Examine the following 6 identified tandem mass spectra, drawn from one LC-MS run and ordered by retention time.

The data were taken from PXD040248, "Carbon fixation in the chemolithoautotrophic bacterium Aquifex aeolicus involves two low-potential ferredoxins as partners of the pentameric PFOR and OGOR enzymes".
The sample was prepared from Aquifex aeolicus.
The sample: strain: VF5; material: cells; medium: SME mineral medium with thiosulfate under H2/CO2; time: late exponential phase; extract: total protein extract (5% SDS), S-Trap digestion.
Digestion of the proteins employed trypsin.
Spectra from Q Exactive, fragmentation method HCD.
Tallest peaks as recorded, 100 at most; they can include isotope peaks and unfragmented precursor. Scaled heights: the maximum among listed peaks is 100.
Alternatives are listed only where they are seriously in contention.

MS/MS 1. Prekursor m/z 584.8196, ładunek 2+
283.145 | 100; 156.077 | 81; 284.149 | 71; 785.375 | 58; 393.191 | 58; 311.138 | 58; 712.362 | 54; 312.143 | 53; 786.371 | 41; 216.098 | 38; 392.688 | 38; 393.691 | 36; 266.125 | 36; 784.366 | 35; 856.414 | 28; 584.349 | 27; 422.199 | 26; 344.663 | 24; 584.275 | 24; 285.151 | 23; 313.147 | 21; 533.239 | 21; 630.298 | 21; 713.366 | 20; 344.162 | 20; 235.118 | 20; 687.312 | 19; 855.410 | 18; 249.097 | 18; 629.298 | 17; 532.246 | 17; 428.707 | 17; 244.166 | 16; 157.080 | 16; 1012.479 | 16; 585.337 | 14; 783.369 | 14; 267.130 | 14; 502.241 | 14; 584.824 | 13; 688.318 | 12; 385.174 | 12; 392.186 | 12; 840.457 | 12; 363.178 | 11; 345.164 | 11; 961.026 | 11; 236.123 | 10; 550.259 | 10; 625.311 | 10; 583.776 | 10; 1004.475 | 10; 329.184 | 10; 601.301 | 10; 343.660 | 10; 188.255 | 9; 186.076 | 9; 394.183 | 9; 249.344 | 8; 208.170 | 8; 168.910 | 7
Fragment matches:
244.166 → y2
712.362 → y7
840.457 → y8
216.098 → b2
329.184 → b3
584.824 → precursor²⁺
713.366 → y7 M+1
Interpretation: TNLKPAGDQPK
Certainty: 0.90

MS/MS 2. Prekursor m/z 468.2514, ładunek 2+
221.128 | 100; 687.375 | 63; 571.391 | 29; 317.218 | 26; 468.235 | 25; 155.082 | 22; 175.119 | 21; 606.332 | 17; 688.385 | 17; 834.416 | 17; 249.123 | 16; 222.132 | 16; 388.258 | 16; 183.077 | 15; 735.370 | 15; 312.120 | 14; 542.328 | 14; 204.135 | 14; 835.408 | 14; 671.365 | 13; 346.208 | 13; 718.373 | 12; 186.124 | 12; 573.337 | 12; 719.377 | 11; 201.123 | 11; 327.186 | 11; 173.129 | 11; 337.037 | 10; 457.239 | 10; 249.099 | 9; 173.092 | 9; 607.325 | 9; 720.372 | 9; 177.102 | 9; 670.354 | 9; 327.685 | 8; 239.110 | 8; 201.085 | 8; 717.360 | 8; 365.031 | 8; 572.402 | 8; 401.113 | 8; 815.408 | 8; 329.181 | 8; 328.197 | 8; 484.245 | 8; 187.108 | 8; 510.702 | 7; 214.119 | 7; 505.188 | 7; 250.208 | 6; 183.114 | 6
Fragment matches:
346.208 → y3
573.337 → y5
687.375 → y6
249.123 → b2
201.123 → y2-NH3
328.197 → y3-H2O
329.181 → y3-NH3
457.239 → y4-NH3
670.354 → y6-NH3
221.128 → a2
222.132 → a2 M+1
688.385 → y6 M+1
Interpretation: TFNVQQAK
Certainty: 0.90

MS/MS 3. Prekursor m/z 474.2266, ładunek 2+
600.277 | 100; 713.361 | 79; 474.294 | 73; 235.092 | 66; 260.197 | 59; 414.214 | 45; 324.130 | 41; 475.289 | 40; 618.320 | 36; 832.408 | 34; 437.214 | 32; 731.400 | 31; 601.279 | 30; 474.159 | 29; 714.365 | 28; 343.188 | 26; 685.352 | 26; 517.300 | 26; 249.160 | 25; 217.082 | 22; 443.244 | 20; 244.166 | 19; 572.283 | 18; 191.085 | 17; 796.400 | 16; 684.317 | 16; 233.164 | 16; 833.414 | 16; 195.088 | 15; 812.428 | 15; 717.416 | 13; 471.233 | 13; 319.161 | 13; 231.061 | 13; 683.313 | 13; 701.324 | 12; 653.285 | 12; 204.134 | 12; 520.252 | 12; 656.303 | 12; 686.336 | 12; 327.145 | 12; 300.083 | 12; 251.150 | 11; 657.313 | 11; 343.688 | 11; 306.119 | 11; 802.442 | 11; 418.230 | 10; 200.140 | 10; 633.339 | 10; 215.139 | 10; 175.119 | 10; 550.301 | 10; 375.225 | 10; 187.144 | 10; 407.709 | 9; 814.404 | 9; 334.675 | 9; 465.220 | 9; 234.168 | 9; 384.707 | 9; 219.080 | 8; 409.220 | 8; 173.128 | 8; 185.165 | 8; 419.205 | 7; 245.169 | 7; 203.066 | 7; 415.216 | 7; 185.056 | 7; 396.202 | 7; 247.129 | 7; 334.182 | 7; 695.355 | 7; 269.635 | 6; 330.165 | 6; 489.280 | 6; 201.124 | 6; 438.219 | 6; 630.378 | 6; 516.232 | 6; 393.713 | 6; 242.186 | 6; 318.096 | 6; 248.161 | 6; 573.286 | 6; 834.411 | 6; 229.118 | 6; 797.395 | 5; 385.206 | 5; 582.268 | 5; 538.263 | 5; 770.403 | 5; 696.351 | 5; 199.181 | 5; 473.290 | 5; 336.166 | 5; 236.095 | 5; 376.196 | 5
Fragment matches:
235.092 → y2
414.214 → b3
471.233 → b4
600.277 → b5
713.361 → b6
814.404 → b7
407.709 → b7²⁺
217.082 → y2-H2O
330.165 → y3-H2O
516.232 → y5-H2O
653.285 → y6-H2O
327.145 → y6-H2O²⁺
396.202 → b3-H2O
582.268 → b5-H2O
695.355 → b6-H2O
796.400 → b7-H2O
249.160 → a2
572.283 → a5
465.220 → precursor-H2O²⁺
306.119 → int(HGE-H2O)
324.130 → int(HGE)
437.214 → int(LHGE)
236.095 → y2 M+1
415.216 → b3 M+1
438.219 → int(LHGE) M+1
573.286 → a5 M+1
601.279 → b5 M+1
714.365 → b6 M+1
Interpretation: YLHGELTD
Certainty: 0.98

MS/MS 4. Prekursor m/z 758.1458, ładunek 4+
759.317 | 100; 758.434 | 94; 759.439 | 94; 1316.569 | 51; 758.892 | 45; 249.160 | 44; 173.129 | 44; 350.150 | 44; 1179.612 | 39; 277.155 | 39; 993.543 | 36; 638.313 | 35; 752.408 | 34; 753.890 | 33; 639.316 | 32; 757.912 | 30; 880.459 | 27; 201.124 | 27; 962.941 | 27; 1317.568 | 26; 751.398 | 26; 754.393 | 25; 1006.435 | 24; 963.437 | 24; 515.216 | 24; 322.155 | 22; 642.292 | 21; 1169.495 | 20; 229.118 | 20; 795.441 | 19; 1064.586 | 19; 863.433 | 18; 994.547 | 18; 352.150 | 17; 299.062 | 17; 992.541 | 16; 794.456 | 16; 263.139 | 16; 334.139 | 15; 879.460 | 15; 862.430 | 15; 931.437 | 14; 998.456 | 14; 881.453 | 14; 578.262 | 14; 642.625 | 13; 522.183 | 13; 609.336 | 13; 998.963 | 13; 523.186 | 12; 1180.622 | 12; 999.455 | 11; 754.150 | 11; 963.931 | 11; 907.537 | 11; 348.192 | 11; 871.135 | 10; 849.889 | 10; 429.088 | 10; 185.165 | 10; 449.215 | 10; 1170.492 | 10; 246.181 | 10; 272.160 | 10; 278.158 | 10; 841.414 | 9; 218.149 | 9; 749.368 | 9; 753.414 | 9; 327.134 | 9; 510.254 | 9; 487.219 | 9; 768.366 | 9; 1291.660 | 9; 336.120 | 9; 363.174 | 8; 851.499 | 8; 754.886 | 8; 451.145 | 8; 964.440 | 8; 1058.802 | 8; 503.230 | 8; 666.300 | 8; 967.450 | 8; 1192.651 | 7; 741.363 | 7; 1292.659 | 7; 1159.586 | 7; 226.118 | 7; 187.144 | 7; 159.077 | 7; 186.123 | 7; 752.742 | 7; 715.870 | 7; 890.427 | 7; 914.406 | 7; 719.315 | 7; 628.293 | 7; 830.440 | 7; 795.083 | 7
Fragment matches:
246.181 → y2
609.336 → y5
794.456 → y7
907.537 → y8
795.083 → y23³⁺
871.135 → y25³⁺
272.160 → b3
841.414 → b16²⁺
753.890 → precursor-NH3⁴⁺
Interpretation: IGTM[Oxidation]EVESALVSHPDVAEAAVIGKPHEVK
Certainty: 0.90

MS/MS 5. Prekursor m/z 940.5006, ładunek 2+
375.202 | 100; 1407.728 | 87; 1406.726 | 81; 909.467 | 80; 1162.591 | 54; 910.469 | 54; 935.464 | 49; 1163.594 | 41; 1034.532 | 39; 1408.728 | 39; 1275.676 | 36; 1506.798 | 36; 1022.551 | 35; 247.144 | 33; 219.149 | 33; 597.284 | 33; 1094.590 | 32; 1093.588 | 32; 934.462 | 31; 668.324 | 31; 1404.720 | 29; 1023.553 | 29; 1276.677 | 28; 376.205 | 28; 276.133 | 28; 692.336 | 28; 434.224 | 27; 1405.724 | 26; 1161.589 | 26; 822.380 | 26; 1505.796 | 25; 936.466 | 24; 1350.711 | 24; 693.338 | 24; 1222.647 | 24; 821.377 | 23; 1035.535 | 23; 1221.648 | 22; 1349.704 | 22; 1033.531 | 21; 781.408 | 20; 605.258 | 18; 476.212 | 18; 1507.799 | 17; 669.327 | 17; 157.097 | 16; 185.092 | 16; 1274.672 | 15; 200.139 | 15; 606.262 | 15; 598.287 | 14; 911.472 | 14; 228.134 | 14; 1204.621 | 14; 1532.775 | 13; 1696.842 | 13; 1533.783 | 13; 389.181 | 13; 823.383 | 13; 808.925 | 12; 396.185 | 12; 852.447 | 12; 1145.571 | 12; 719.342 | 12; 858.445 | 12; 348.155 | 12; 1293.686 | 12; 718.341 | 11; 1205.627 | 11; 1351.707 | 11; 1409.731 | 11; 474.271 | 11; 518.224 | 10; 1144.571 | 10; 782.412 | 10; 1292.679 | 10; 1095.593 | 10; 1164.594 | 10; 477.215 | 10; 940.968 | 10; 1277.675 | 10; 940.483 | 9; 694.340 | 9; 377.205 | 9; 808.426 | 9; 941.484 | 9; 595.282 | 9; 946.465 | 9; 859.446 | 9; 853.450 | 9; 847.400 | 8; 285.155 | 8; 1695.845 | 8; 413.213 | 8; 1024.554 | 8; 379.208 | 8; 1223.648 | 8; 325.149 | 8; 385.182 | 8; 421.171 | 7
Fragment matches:
434.224 → y4
597.284 → y5
668.324 → y6
781.408 → y7
852.447 → y8
909.467 → y9
1022.551 → y10
1093.588 → y11
1221.648 → y12
1292.679 → y13
1349.704 → y14
1406.726 → y15
1505.796 → y16
247.144 → b2
375.202 → b3
474.271 → b4
858.445 → b9
1204.621 → y12-NH3
1274.672 → y13-H2O
808.426 → y17-H2O²⁺
219.149 → a2
157.097 → int(VG)
200.139 → int(QV-CO)
228.134 → int(QV)
276.133 → int(FQ)
285.155 → int(QVG)
376.205 → b3 M+1
377.205 → b3 M+2
598.287 → y5 M+1
669.327 → y6 M+1
782.412 → y7 M+1
808.925 → y17-H2O²⁺ M+1
853.450 → y8 M+1
859.446 → b9 M+1
910.469 → y9 M+1
911.472 → y9 M+2
1023.553 → y10 M+1
1024.554 → y10 M+2
1094.590 → y11 M+1
1095.593 → y11 M+2
1205.627 → y12-NH3 M+1
1222.647 → y12 M+1
1223.648 → y12 M+2
1293.686 → y13 M+1
1350.711 → y14 M+1
1351.707 → y14 M+2
1407.728 → y15 M+1
1408.728 → y15 M+2
1409.731 → y15 M+3
1506.798 → y16 M+1
1507.799 → y16 M+2
Interpretation: VFQVGGAQAIGALAYGTEK
Certainty: 0.99
Likely also present: SPYQEIQVIESPEFGR [z=2] - b2 185.092, b3 348.155, y3 379.208, b4 476.212, b5 605.258, y6 692.336, b6 718.341, y7 821.377, y8 934.462, y9 1033.531, y10 1161.589

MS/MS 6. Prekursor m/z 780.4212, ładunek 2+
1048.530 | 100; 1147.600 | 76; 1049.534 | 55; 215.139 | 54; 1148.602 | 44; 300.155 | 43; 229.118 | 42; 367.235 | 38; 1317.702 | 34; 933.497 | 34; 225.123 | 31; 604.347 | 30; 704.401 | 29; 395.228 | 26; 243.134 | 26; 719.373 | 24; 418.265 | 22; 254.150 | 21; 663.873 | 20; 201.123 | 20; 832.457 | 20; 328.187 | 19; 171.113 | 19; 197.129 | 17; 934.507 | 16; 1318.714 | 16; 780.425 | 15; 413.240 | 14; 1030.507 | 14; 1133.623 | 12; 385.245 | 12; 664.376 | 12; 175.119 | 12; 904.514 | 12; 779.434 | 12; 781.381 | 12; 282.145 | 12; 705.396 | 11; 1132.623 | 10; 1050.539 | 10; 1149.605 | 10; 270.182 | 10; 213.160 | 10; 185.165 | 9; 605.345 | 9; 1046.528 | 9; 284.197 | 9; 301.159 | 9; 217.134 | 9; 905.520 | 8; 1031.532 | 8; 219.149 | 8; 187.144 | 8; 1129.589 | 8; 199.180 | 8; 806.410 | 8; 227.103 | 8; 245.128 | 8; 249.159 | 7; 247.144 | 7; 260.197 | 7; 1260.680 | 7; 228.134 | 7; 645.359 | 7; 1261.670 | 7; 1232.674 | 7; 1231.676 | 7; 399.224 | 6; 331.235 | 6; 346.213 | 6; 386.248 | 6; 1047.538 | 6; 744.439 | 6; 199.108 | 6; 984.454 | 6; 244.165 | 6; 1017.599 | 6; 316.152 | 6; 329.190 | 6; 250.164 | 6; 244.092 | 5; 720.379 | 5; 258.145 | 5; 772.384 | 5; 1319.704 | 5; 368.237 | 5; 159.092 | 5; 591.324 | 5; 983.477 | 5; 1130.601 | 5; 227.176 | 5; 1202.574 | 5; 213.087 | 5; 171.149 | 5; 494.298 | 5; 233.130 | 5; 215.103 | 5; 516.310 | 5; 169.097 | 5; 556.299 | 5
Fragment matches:
260.197 → y2
418.265 → y4
604.347 → y5
719.373 → y6
832.457 → y7
933.497 → y8
1048.530 → y9
1147.600 → y10
1260.680 → y11
1317.702 → y12
243.134 → b2
300.155 → b3
413.240 → b4
1030.507 → y9-H2O
1129.589 → y10-H2O
225.123 → b2-H2O
282.145 → b3-H2O
395.228 → b4-H2O
494.298 → b5-H2O
215.139 → a2
385.245 → a4
171.113 → int(LG)
185.165 → int(LV-CO)
213.160 → int(LV)
215.103 → int(VD)
270.182 → int(GLV)
284.197 → int(LGL)
316.152 → int(VDT)
159.092 → imm. W
301.159 → b3 M+1
386.248 → a4 M+1
605.345 → y5 M+1
720.379 → y6 M+1
934.507 → y8 M+1
1049.534 → y9 M+1
1050.539 → y9 M+2
1130.601 → y10-H2O M+1
1148.602 → y10 M+1
1149.605 → y10 M+2
1318.714 → y12 M+1
Interpretation: ELGLVDTLDWGTLK
Certainty: 0.99
Likely also present: VEVVDISIPEFLAK [z=2] - b2 229.118, b3 328.187, y3 331.235, y6 704.401, y8 904.514, y9 1017.599, y10 1132.623